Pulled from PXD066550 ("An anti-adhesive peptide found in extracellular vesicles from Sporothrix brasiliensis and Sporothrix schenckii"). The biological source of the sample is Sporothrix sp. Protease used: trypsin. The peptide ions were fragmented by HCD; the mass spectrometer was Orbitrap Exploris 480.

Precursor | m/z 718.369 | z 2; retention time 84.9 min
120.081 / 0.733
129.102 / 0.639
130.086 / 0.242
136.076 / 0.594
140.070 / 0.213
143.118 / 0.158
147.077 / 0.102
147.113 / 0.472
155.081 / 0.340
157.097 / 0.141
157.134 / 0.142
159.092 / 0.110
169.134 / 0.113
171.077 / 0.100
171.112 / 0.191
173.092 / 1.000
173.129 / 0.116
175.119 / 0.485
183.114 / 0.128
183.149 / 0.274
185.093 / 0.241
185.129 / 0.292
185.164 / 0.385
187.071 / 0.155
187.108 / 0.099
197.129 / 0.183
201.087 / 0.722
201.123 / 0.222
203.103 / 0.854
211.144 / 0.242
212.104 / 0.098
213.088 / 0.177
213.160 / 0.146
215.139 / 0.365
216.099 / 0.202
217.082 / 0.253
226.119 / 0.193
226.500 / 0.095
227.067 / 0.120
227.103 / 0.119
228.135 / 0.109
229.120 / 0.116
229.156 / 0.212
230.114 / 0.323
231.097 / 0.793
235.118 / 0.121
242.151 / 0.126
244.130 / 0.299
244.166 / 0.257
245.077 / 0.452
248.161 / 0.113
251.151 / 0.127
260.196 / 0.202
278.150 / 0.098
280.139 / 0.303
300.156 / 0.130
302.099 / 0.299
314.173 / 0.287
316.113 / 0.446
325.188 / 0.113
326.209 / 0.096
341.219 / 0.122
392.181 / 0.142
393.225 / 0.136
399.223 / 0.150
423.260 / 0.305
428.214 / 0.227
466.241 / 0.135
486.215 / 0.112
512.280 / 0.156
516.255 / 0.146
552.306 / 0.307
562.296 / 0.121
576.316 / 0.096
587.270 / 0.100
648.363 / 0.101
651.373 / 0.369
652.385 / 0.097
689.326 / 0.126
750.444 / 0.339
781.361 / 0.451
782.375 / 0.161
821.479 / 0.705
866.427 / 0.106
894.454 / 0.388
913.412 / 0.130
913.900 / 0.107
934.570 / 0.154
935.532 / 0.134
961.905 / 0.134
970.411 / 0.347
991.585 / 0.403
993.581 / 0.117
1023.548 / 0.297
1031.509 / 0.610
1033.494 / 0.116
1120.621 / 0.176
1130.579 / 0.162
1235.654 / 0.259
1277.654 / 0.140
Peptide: AEDEGLAVVEYLK
Confidence: confident
PTMs: none; Chemical formula: C64H102N14O23; Intensity explained: 34%; Backbone bonds with an ion: 11 of 12; Observed mass: 1434.723 Da
Fragment annotation: 129.102 [y1-H2O]; 130.086 [y1-NH3]; 136.076 [imm(Y)]; 147.113 [y1]; 173.092 [a2]; 201.087 [b2]; 242.151 [GLA internal]; 260.196 [y2]; 300.156 [EGL internal]; 302.099 [DEG internal]; 316.113 [b3]; 341.219 [GLAV internal]; 392.181 [VEY internal]; 399.223 [AVVE internal]; 423.260 [y3]; 552.306 [y4]; 651.373 [y5]; 750.444 [y6]; 821.479 [y7]; 866.427 [b9-H2O]; 934.570 [y8]; 991.585 [y9]; 1120.621 [y10]; 1235.654 [y11]